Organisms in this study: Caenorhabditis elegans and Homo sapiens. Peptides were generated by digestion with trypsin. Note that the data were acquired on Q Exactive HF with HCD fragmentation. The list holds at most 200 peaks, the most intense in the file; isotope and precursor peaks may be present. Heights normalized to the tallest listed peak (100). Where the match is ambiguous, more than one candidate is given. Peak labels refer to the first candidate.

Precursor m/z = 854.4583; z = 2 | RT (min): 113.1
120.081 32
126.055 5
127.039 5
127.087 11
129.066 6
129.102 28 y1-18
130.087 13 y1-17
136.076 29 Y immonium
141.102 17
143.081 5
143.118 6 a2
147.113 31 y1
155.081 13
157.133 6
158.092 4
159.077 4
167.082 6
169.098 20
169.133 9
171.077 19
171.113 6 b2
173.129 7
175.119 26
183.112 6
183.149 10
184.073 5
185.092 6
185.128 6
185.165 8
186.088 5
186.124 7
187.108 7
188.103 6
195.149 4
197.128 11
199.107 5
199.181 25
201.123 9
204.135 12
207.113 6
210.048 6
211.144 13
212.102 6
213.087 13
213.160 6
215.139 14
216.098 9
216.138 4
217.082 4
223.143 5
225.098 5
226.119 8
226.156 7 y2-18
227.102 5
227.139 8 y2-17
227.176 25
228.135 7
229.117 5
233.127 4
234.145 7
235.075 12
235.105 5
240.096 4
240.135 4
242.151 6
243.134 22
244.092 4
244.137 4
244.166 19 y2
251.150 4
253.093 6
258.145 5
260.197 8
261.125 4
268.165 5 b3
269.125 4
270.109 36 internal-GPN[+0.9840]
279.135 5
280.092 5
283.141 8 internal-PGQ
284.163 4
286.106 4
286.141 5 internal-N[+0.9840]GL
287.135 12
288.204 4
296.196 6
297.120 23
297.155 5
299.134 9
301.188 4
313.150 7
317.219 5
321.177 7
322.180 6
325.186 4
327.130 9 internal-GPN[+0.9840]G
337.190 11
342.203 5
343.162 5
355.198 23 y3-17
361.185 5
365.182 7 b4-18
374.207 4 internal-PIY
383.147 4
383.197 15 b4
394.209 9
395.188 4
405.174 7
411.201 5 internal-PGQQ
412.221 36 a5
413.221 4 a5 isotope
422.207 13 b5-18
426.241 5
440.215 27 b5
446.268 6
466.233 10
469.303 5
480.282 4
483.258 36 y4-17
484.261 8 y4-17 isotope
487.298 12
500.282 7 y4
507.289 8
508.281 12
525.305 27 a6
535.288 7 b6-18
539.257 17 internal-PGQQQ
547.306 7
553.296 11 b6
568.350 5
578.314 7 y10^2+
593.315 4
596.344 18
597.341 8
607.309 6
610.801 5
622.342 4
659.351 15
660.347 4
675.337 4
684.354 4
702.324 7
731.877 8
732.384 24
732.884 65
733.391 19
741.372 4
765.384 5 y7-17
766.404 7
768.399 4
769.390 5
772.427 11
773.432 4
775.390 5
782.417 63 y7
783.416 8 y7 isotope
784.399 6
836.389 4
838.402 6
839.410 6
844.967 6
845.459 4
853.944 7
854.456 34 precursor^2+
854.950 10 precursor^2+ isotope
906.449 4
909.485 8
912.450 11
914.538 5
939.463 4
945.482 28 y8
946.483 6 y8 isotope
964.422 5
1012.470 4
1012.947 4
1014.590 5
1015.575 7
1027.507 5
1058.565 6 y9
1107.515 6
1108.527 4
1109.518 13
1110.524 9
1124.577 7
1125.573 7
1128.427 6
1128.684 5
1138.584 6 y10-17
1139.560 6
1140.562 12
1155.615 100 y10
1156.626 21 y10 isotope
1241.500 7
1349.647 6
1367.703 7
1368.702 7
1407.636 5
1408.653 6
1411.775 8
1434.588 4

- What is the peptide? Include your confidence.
  IGPN[+0.9840]GLPIYPGQQQPK (very strong, 98%)

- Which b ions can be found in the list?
  b2, b3, b4, b5 and b6.

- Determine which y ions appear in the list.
  y1, y2, y4, y7, y8, y9 and y10.